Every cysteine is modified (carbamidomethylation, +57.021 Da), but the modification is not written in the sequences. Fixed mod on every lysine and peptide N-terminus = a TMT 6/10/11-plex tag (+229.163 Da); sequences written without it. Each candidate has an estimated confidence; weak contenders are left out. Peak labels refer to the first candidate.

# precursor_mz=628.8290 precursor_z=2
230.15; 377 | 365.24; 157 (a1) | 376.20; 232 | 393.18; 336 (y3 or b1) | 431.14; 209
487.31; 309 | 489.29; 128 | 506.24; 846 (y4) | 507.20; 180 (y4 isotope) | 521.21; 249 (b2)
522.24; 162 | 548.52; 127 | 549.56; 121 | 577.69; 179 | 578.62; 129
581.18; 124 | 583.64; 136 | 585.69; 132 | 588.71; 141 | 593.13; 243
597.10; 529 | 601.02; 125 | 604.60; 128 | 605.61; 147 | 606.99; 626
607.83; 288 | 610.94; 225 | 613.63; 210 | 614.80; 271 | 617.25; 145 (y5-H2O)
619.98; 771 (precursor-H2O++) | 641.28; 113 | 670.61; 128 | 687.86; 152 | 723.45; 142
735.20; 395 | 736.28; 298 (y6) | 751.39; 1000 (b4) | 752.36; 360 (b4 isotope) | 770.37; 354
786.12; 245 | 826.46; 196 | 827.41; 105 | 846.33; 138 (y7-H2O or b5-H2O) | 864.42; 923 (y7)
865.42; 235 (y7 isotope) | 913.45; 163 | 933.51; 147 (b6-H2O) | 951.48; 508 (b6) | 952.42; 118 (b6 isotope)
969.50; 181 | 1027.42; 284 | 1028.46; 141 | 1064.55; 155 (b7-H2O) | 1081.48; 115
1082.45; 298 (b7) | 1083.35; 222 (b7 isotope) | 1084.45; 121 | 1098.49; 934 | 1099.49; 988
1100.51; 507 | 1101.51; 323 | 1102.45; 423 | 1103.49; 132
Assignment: YQTELSMR (0.98)
Modifications: only the fixed ones | Chemical formula: C51[13C]4H90N13[15N]O17S | Calculated mass: 1255.6434 Da | Precursor error: +0.1 ppm | Share of listed intensity explained: 38% | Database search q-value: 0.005 | Protein: Keratin, type I cuticular Ha4 (Krt34, Q9D646) | Location: 145-152 | Organism: Mus musculus | Neutral mass: 1255.643 Da

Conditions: This sample is of Mus musculus origin. The protease here was trypsin. Spectra from Orbitrap Fusion Lumos, fragmentation method CID. Fragments were measured at unit resolution, so match them within 0.5 m/z.